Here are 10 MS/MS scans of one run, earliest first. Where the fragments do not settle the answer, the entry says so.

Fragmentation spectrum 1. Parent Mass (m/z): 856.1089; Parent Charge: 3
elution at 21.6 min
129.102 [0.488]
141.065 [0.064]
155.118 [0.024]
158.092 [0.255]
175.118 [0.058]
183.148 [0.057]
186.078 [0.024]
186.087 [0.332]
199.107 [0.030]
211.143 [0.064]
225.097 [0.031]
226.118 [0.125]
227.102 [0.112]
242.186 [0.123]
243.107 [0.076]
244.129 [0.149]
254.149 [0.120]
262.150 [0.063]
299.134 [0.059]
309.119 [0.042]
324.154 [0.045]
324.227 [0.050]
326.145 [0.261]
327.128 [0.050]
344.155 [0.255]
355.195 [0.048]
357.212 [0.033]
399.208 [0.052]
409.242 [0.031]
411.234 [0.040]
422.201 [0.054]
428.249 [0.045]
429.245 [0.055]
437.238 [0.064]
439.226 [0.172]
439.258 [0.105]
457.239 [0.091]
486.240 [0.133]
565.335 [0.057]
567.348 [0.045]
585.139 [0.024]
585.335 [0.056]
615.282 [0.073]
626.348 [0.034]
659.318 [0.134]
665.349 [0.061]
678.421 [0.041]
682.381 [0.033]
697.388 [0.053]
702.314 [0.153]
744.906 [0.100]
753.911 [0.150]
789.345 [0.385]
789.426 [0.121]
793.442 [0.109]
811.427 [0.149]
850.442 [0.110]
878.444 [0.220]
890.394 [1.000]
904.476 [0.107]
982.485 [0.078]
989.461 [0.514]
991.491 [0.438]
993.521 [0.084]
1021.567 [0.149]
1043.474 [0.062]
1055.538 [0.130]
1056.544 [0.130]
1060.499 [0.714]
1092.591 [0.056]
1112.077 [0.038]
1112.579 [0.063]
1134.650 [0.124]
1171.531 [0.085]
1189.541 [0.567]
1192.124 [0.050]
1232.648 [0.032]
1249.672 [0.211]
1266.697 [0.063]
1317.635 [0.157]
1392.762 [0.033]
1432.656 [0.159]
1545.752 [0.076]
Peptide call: NQTLQKEIQ[Deamidated]GHQPRIDDIFER, probability 30% / NQTLQKEIQGHQ[Deamidated]PRIDDIFER, probability 25%
Assignments for the first candidate:
m/z 326.145: b3-H2O
m/z 344.155: b3
m/z 158.092: y1-NH3
m/z 439.226: b4-H2O
m/z 1055.538: y17^2
m/z 226.118: y3^2
m/z 457.239: b4
m/z 243.107: b2
m/z 1112.579: y18^2 13C
m/z 175.118: y1
m/z 429.245: a4
m/z 327.128: b3-NH3
m/z 1112.077: y18^2
m/z 225.097: b2-H2O

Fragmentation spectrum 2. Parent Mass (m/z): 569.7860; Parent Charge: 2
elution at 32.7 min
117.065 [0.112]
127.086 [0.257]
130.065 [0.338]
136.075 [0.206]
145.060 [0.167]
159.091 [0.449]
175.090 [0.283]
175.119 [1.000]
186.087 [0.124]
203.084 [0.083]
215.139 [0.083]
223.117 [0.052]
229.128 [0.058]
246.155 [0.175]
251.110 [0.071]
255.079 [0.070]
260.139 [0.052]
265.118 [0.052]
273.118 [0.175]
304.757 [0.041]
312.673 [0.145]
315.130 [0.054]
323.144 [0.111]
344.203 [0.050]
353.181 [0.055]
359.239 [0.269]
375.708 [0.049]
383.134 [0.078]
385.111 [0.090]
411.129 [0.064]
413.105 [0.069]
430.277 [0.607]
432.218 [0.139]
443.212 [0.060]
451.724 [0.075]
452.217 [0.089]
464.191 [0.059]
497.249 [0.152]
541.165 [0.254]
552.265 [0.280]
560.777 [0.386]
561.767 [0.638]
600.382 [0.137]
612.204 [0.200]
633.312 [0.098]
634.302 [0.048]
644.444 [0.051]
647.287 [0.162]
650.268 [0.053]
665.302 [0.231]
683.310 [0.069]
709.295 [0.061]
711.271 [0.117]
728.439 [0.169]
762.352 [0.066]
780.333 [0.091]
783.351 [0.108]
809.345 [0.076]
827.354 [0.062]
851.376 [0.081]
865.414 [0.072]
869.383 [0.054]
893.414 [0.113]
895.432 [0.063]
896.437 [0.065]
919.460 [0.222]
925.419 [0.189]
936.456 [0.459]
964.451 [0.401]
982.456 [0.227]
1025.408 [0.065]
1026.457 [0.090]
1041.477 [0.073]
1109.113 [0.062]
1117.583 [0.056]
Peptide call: AMGEQAVALAR + a sodium ion in place of a proton (+21.982 Da) (site open), probability 90%
Taxon: Homo sapiens
Assignments:
m/z 175.119: y1
m/z 430.277: y4
m/z 936.456: a10
m/z 964.451: b10
m/z 560.777: prec-H2O^2
m/z 175.090: a2
m/z 359.239: y3
m/z 919.460: y9-NH3
m/z 246.155: y2
m/z 728.439: y7
m/z 600.382: y6
m/z 893.414: b9
m/z 780.333: b8
m/z 203.084: b2
m/z 383.134: a4
m/z 865.414: a9
m/z 411.129: b4
m/z 709.295: b7
m/z 229.128: y2-NH3

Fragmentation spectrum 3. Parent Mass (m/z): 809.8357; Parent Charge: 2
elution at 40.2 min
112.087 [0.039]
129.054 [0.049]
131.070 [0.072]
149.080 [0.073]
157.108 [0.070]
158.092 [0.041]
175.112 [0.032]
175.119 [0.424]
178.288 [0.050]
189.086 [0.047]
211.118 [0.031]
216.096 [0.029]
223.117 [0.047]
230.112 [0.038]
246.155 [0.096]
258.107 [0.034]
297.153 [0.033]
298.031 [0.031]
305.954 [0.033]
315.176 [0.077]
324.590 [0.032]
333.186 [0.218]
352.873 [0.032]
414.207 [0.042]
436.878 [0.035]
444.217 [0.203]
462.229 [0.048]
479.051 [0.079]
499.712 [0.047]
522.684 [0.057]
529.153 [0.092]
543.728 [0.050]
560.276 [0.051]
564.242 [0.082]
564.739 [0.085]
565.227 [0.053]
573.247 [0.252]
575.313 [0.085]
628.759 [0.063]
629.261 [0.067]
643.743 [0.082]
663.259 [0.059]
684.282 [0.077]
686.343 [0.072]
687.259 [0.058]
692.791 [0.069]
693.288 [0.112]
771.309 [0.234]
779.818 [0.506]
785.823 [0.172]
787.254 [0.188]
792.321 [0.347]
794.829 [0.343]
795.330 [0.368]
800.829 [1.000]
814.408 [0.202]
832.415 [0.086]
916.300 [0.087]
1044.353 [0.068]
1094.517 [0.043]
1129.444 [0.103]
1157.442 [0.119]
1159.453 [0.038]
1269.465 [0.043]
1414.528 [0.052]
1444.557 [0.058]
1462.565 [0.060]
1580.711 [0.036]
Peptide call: not identified

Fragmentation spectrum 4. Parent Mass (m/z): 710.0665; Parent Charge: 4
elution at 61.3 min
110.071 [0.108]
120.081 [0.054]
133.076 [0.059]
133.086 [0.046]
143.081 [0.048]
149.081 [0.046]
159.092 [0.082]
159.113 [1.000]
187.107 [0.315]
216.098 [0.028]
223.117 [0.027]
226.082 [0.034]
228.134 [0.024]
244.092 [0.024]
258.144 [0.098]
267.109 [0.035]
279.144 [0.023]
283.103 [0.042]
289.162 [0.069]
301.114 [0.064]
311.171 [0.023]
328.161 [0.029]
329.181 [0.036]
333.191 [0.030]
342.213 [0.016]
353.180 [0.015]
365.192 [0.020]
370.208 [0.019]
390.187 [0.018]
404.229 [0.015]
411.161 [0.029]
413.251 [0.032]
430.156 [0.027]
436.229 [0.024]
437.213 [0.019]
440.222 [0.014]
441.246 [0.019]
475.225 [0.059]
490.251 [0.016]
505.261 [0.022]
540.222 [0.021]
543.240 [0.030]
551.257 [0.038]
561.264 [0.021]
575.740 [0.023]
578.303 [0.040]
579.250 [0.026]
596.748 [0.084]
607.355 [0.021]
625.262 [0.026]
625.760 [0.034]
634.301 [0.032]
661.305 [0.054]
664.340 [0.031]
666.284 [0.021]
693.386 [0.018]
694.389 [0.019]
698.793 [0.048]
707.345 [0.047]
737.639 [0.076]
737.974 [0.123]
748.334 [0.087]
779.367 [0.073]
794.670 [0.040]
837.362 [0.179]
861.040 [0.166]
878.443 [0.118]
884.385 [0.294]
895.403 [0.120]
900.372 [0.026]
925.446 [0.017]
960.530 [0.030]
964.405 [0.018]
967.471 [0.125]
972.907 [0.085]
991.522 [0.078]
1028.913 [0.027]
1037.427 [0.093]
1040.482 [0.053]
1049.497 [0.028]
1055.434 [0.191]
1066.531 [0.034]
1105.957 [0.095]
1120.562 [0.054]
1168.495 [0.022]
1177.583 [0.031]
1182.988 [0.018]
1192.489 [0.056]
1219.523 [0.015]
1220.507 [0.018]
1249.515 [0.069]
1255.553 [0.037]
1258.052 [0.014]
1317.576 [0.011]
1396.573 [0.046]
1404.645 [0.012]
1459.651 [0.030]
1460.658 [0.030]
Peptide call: SVAAAGGLHEFADSQFGHC[Carbamidomethyl]FSWGENR, probability 99%
Modified residues: carbamidomethylation on C19
Calculated mass: 2836.2412 Da
Precursor error: -1.5 ppm
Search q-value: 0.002
Taxon: Homo sapiens
Termini: one end was not made by the enzyme
Assignments:
m/z 159.113: a2
m/z 187.107: b2
m/z 884.385: y24^3
m/z 1055.434: y8
m/z 737.974: y18^3 13C
m/z 895.403: y7
m/z 110.071: imm. H
m/z 258.144: b3
m/z 1105.957: y18^2
m/z 1037.427: y17^2
m/z 748.334: y6
m/z 972.907: y16^2
m/z 596.748: y9^2
m/z 159.092: imm. W
m/z 737.639: y18^3
m/z 1249.515: y10
m/z 289.162: y2
m/z 301.114: int. GEN
m/z 475.225: y4
m/z 1192.489: y9
m/z 661.305: y5
m/z 120.081: imm. F
m/z 143.081: int. AA
m/z 698.793: y11^2
m/z 1396.573: y11
m/z 283.103: int. GEN-H2O
m/z 329.181: b4
m/z 267.109: int. HE
m/z 625.760: y10^2 13C
m/z 226.082: int. EN-H2O
m/z 216.098: int. SQ
m/z 1028.913: y17-NH3^2
m/z 625.262: y10^2
m/z 228.134: int. GGL
m/z 244.092: int. EN
m/z 311.171: b4-H2O
m/z 365.192: int. GGLH
m/z 437.213: int. GLHE
m/z 1219.523: y21^2

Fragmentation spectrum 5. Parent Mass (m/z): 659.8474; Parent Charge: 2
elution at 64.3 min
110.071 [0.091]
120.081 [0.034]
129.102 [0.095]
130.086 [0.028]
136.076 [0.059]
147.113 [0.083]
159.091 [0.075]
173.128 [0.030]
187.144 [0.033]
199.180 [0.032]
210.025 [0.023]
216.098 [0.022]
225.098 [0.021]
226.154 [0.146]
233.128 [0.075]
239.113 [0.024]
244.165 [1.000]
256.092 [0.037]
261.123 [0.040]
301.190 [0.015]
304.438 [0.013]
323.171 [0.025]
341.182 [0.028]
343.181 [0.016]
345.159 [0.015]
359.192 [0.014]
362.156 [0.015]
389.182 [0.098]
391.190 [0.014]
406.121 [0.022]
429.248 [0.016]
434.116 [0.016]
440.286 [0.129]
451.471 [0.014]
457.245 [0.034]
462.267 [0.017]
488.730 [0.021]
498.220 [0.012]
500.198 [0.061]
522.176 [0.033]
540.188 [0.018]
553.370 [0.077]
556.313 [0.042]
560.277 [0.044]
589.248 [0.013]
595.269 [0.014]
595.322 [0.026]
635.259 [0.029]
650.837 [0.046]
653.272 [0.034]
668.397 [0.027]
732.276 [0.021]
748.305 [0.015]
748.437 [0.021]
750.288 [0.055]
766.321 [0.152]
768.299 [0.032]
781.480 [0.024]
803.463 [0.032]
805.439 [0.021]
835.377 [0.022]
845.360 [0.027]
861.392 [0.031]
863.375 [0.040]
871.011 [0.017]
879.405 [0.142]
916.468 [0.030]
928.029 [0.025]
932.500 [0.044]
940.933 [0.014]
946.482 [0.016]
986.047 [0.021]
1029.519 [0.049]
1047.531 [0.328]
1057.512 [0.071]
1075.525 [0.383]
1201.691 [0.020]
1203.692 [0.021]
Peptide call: EGSIEIDIPVPK plus a sodium ion in place of a proton (+21.982 Da), site not determined, probability 90%
Taxon: Homo sapiens
Assignments:
m/z 244.165: y2
m/z 1075.525: b10
m/z 1047.531: a10
m/z 766.321: b7
m/z 226.154: y2-H2O
m/z 879.405: b8
m/z 440.286: y4
m/z 129.102: y1-H2O
m/z 147.113: y1
m/z 553.370: y5
m/z 1057.512: b10-H2O
m/z 650.837: prec-H2O^2
m/z 932.500: y8
m/z 256.092: b3-H2O
m/z 861.392: b8-H2O
m/z 130.086: y1-NH3
m/z 668.397: y6
m/z 595.322: y11^2
m/z 781.480: y7
m/z 748.305: b7-H2O

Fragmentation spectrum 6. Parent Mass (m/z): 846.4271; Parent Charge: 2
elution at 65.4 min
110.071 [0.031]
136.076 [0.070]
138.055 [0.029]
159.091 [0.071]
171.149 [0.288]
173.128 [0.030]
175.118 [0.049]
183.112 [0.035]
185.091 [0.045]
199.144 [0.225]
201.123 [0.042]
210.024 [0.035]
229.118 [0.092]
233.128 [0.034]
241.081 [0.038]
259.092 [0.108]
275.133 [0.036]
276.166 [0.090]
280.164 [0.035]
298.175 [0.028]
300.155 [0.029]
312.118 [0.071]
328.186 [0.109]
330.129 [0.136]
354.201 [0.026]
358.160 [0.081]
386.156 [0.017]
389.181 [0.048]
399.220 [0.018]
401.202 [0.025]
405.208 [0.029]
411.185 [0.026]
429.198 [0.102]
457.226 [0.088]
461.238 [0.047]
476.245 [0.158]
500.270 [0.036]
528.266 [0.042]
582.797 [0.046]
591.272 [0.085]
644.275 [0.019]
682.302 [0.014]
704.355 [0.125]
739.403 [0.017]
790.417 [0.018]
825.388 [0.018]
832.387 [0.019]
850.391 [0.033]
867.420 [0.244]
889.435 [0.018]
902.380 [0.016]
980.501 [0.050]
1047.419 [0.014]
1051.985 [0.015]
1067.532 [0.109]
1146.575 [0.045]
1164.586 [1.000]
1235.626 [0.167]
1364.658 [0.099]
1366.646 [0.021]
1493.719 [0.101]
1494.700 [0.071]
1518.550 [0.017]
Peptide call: unidentified

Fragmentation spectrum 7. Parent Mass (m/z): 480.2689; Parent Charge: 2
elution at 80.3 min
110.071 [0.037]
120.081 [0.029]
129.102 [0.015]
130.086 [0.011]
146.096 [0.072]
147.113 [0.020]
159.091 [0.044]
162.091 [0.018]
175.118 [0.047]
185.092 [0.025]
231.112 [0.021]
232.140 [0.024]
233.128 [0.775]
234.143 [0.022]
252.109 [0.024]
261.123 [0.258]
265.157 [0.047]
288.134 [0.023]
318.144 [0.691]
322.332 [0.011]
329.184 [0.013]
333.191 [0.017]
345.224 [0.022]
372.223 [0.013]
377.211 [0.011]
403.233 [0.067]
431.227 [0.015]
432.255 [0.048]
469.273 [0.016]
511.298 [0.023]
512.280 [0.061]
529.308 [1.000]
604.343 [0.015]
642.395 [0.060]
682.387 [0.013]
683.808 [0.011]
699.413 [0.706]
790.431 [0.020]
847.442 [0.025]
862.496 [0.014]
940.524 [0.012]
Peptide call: [Delta:H(2)C(2)]-SFGLPSIGR, probability 85%
Modified residues: an acetaldehyde adduct on the N-terminus
Calculated mass: 958.5236 Da
Precursor error: -0.4 ppm
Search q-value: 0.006
Taxon: Homo sapiens
Assignments:
m/z 529.308: y5
m/z 233.128: a2
m/z 699.413: y7
m/z 318.144: b3
m/z 261.123: b2
m/z 403.233: a4
m/z 512.280: y5-NH3
m/z 642.395: y6
m/z 432.255: y4
m/z 265.157: y5^2
m/z 175.118: y1
m/z 120.081: imm. F
m/z 185.092: int. PS
m/z 232.140: y2
m/z 511.298: y5-H2O
m/z 345.224: y3
m/z 431.227: b4
m/z 682.387: y7-NH3

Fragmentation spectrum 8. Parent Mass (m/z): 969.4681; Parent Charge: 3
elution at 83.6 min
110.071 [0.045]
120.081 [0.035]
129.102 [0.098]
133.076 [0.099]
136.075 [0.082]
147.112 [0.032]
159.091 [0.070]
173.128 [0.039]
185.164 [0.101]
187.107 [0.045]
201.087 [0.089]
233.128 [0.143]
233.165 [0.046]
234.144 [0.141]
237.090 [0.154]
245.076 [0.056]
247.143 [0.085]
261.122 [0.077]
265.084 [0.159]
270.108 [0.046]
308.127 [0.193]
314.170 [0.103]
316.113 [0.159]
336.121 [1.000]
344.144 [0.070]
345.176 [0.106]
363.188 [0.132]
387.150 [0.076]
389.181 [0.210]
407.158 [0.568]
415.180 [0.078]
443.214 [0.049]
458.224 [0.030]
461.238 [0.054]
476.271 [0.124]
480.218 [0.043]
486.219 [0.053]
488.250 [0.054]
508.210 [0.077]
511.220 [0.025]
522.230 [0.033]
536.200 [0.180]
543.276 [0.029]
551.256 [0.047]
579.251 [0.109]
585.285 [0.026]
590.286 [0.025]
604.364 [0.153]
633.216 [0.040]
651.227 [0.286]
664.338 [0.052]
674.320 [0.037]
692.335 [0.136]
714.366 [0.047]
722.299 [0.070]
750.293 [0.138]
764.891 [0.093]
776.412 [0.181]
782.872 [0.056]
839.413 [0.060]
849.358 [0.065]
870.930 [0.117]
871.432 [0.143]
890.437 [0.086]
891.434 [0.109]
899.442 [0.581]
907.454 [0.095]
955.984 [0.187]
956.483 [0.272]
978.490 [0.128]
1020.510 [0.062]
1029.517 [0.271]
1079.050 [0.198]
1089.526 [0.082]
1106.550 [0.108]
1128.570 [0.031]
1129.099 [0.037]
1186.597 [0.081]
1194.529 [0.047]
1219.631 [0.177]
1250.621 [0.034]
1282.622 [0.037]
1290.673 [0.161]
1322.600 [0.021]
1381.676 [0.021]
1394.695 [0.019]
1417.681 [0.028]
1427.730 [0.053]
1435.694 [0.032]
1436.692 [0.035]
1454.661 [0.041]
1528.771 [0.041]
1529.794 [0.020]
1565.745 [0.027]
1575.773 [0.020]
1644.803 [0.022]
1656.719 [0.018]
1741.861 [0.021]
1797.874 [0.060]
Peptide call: C[Trioxidation]LAAEDVVFIGPDTHAIQAMGDKIESK, probability 85%
Modified residues: trioxidation on C1
Calculated mass: 2905.3838 Da
Precursor error: -0.4 ppm
Taxon: Homo sapiens
Assignments:
m/z 336.121: b3
m/z 899.442: y17^2
m/z 407.158: b4
m/z 651.227: b6
m/z 956.483: y18^2 13C
m/z 1029.517: y19^2
m/z 1079.050: y20^2
m/z 308.127: a3
m/z 955.984: y18^2
m/z 776.412: y7
m/z 536.200: b5
m/z 1219.631: y11
m/z 1290.673: y12
m/z 316.113: int. AED
m/z 265.084: b2
m/z 237.090: a2
m/z 604.364: y5
m/z 871.432: y16^2 13C
m/z 234.144: y2
m/z 750.293: b7
m/z 363.188: y3
m/z 978.490: y9
m/z 476.271: y4
m/z 870.930: y16^2
m/z 1106.550: y10
m/z 345.176: y3-H2O
m/z 314.170: int. DVV
m/z 129.102: y1-H2O
m/z 907.454: y8
m/z 764.891: y14^2
m/z 201.087: int. AE
m/z 247.143: int. VF
m/z 1089.526: y10-NH3
m/z 415.180: int. AEDV
m/z 387.150: int. AAED
m/z 722.299: a7
m/z 344.144: int. EDV
m/z 849.358: b8
m/z 1020.510: y19-H2O^2
m/z 1797.874: y17
m/z 245.076: int. ED
m/z 461.238: int. DVVF
m/z 1427.730: y13
m/z 443.214: int. EDVV
m/z 714.366: y13^2
m/z 270.108: int. GPD
m/z 110.071: imm. H
m/z 1528.771: y14
m/z 633.216: b6-H2O
m/z 120.081: imm. F
m/z 1250.621: y23^2
m/z 522.230: int. PDTHA
m/z 147.112: y1

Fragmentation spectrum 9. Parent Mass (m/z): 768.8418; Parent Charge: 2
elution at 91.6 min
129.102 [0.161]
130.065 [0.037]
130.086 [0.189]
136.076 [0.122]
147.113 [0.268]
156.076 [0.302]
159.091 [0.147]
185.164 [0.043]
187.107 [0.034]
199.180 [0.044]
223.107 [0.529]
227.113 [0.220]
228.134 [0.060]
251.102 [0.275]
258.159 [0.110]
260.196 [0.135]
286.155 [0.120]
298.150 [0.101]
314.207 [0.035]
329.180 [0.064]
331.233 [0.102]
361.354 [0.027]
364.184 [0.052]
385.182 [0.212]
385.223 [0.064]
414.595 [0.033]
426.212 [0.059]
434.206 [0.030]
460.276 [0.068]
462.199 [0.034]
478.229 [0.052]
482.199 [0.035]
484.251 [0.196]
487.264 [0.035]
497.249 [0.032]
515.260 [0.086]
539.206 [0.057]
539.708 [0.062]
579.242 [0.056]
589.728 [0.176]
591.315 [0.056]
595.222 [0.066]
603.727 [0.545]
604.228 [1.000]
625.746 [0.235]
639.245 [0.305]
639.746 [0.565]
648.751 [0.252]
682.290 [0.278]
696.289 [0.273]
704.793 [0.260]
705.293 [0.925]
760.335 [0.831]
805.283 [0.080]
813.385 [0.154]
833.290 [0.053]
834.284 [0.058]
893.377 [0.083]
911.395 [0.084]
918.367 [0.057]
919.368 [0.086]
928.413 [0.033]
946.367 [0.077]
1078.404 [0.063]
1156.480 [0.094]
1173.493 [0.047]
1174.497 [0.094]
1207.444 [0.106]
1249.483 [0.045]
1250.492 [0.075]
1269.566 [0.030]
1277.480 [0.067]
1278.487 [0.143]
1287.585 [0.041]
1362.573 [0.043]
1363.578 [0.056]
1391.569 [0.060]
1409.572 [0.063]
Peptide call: SYLNMDAIMEAIK and a calcium ion in place of two protons (+37.947 Da), position not fixed by the fragments, probability 90%
Taxon: Homo sapiens
Assignments:
m/z 223.107: a2
m/z 251.102: b2
m/z 147.113: y1
m/z 130.086: y1-NH3
m/z 129.102: y1-H2O
m/z 260.196: y2
m/z 136.076: imm. Y
m/z 331.233: y3
m/z 946.367: b8
m/z 460.276: y4
m/z 1277.480: b11
m/z 918.367: a8
m/z 591.315: y5
m/z 478.229: b4
m/z 364.184: b3
m/z 1173.493: y10
m/z 1249.483: a11
m/z 314.207: y3-NH3
m/z 928.413: y8

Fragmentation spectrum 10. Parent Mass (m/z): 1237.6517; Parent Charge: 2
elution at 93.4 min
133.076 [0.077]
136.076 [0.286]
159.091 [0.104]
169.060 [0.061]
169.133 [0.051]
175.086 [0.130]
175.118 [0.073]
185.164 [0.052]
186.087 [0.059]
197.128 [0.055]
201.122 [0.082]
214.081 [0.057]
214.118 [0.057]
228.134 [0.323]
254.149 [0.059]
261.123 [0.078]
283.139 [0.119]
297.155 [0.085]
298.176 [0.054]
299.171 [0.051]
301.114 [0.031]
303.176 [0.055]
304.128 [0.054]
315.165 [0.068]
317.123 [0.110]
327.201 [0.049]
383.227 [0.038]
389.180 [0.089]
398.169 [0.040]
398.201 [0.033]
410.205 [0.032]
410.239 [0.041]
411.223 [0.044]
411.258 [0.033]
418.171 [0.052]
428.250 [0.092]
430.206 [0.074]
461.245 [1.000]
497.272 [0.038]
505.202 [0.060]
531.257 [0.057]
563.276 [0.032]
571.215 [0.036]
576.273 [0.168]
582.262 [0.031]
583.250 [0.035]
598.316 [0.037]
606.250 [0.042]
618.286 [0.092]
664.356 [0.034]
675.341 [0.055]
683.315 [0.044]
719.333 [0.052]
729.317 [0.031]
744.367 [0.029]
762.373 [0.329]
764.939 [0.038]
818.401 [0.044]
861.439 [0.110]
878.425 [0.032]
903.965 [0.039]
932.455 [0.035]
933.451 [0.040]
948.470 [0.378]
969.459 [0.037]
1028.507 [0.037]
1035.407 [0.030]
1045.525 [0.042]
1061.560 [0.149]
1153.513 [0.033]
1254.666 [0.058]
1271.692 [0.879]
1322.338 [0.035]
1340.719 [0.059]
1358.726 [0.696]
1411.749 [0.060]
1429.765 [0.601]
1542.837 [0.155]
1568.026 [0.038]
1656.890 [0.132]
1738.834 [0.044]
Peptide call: LNVTSTW[Oxidation]NLASPLLSVSVDGTQR, probability 75%
Assignments:
m/z 461.245: y4
m/z 1271.692: y12
m/z 1358.726: y13
m/z 1429.765: y14
m/z 948.470: y9
m/z 762.373: y7
m/z 228.134: b2
m/z 576.273: y5
m/z 1542.837: y15
m/z 1061.560: y10
m/z 1656.890: y16
m/z 317.123: int. W[Oxidation]N
m/z 861.439: y8
m/z 159.091: imm. W
m/z 428.250: b4
m/z 297.155: int. NVT-H2O
m/z 201.122: int. VT
m/z 430.206: int. W[Oxidation]NL
m/z 175.118: y1
m/z 315.165: int. NVT
m/z 505.202: int. STW[Oxidation]N
m/z 1411.749: y14-H2O
m/z 1340.719: y13-H2O
m/z 1254.666: y12-NH3
m/z 214.118: int. NV
m/z 531.257: int. TW[Oxidation]NL
m/z 675.341: y6
m/z 303.176: y2
m/z 298.176: int. SPL
m/z 304.128: int. TW[Oxidation]
m/z 418.171: int. TW[Oxidation]N
m/z 299.171: int. NLA
m/z 327.201: b3
m/z 818.401: b7
m/z 411.223: b4-NH3
m/z 1045.525: b9
m/z 410.239: b4-H2O
m/z 933.451: b8 13C
m/z 497.272: b5-H2O
m/z 598.316: b6-H2O
m/z 1028.507: b9-NH3
m/z 932.455: b8
m/z 411.258: int. SPLL
m/z 744.367: y7-H2O

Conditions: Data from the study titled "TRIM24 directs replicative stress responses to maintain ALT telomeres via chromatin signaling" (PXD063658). Sampled organism(s): Homo sapiens. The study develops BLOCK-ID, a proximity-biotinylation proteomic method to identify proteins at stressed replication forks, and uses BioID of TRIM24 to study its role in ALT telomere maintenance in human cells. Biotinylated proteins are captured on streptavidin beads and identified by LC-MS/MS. Experimental condition: material: cells; extract: streptavidin pull-down of biotinylated proteins. Enzyme: trypsin. The instrument in this experiment was Orbitrap Fusion Lumos; ions were fragmented by HCD.